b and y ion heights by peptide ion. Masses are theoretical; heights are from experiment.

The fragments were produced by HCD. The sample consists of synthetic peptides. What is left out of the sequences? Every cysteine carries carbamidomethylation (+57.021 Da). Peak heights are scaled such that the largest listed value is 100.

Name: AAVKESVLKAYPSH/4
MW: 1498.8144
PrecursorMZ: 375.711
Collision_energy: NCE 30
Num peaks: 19
143.081 19 b2+
156.077 89 y1+
170.584 4 y3++
243.109 22 y2+
340.162 100 y3+
351.682 11 y6++
408.224 11 y7++
420.231 10 y11+++
453.254 11 y12+++
476.933 10 y13+++
501.274 11 y9++
503.225 25 y4+
565.796 22 y10++
574.262 27 y5+
629.843 27 y11++
702.357 18 y6+
815.441 9 y7+
914.509 3 y8+
1001.541 7 y9+

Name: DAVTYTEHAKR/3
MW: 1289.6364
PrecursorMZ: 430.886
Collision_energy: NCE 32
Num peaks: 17
175.119 38 y1+
187.071 53 b2+
256.159 15 y4++
286.140 7 b3+
303.214 8 y2+
320.680 5 y5++
371.204 46 y6++
374.251 24 y3+
387.187 2 b4+
452.735 67 y7++
503.259 100 y8++
511.310 49 y4+
552.793 22 y9++
640.353 37 y5+
741.400 84 y6+
904.464 29 y7+
1005.511 7 y8+

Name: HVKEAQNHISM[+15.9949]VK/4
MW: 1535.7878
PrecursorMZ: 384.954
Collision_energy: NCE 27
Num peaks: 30
147.113 10 y1+
183.118 1 b3++
237.135 27 b2+
246.181 10 y2+
247.640 11 b4++
283.158 4 b5++
297.170 7 y5++
315.495 16 b8+++
353.189 6 b9+++
365.699 6 y6++
382.200 15 b10+++
393.217 9 y3+
404.209 8 b7++
422.721 6 y7++
431.212 8 b11+++
434.227 3 y11+++
464.235 25 b12+++
467.250 3 y12+++
472.738 100 b8++
480.249 82 y4+
486.750 3 y8++
522.269 14 y9++
572.797 7 b10++
586.790 6 y10++
593.333 18 y5+
646.314 7 b11++
650.838 2 y11++
693.368 2 b6+
730.392 2 y6+
807.411 9 b7+

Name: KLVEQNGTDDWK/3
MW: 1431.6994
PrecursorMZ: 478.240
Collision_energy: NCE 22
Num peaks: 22
147.113 10 y1+
242.186 14 b2+
282.127 7 y4++
299.682 14 b5++
332.650 10 y5++
333.192 69 y2+
341.255 55 b3+
356.703 17 b6++
361.161 7 y6++
385.214 24 b7++
435.738 7 b8++
448.219 17 y3+
470.297 45 b4+
482.212 3 y8++
563.246 100 y4+
598.356 38 b5+
643.804 7 b11++
664.294 38 y5+
712.399 7 b6+
721.315 52 y6+
769.420 7 b7+
835.358 21 y7+

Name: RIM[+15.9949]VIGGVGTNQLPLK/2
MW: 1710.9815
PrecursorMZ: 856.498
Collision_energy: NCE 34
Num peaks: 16
147.113 45 y1+
260.197 21 y2+
357.250 100 y3+
470.334 8 y4+
557.805 6 b11++
621.835 27 b12++
629.380 15 b5+
678.377 6 b13++
686.402 6 b6+
743.423 11 b7+
842.492 24 b8+
899.513 16 b9+
1000.561 8 b10+
1114.604 16 b11+
1242.662 18 b12+
1355.746 26 b13+

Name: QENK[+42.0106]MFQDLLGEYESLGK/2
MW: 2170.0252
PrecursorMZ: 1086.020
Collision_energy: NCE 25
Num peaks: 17
204.134 31 y2+
372.151 6 b3+
404.250 27 y4+
533.293 18 y5+
542.257 11 b4+
673.297 34 b5+
696.356 37 y6+
820.366 7 b6+
882.420 100 y8+
957.469 17 y16++
995.504 31 y9+
1108.589 27 y10+
1223.615 42 y11+
1289.620 11 b10+
1351.674 40 y12+
1498.742 66 y13+
1629.783 20 y14+

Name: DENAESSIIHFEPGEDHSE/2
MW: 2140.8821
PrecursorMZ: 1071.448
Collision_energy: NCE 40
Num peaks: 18
148.060 10 y1+
235.092 4 y2+
245.077 100 b2+
359.120 98 b3+
372.151 62 y3+
430.157 56 b4+
487.178 22 y4+
559.199 19 b5+
592.236 4 y10++
616.221 7 y5+
646.231 5 b6+
673.242 13 y6+
733.263 4 b7+
770.295 98 y7+
899.338 9 y8+
1046.406 7 y9+
1096.491 6 b10+
1183.465 9 y10+